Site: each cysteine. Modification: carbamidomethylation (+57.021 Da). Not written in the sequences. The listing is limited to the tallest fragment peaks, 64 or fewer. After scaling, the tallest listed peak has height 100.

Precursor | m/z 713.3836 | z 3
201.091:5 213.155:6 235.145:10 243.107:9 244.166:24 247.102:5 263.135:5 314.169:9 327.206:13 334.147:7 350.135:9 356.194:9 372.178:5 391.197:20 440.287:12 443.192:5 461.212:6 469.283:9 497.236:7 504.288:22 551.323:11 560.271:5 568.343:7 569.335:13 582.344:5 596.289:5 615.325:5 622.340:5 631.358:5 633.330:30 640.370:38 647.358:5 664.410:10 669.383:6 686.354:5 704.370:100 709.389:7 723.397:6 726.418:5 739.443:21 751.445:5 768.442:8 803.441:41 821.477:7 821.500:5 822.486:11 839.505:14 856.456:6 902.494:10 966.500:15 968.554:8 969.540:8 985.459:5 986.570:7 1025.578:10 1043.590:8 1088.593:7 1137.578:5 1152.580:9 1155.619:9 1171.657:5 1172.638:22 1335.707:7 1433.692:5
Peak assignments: 704.37: y6; 803.44: y7; 640.37: y6-CH4SO; 633.33: y5; 244.17: y2; 504.29: y4; 1172.64: b11; 739.44: y7-CH4SO; 391.20: y3; 966.50: y8; 839.51: b8; 569.34: y5-CH4SO; 327.21: y3-CH4SO; 440.29: b4; 551.32: b5-NH3; 822.49: b8-NH3; 664.41: b6-NH3; 1025.58: b10-H2O; 1152.58: y10; 1155.62: b11-NH3; 356.19: int. LNQ; 469.28: int. LLNQ; 350.14: int. GEY; 968.55: b9-H2O; 1043.59: b10; 969.54: b9-NH3; 568.34: b5; 821.48: b8-H2O; 986.57: b9; 1335.71: b12; 461.21: int. AEIM[+15.9949]; 751.45: b7-NH3; 686.35: y6-H2O; 615.33: y5-H2O
Proposed peptide: VLLNQLSAFGEYVAEIM[+15.9949]PK, 99%
Molecular formula: C98H156N22O29S | Monoisotopic mass: 2137.1129 Da | Precursor mass error: +7.5 ppm | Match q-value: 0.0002 | Observed mass: 2137.129 Da | Order not shown by the fragments: V1-N4, L6-A8, P18-K19

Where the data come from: Biological source: Xenopus laevis. Sample details: material: chromatin immunoprecipitate from sperm nuclei replicated in egg extract; extract: formaldehyde cross-linked chromatin immunoprecipitation, in-gel tryptic digest. The proteins were cleaved with trypsin. Instrument of acquisition: TripleTOF 4600.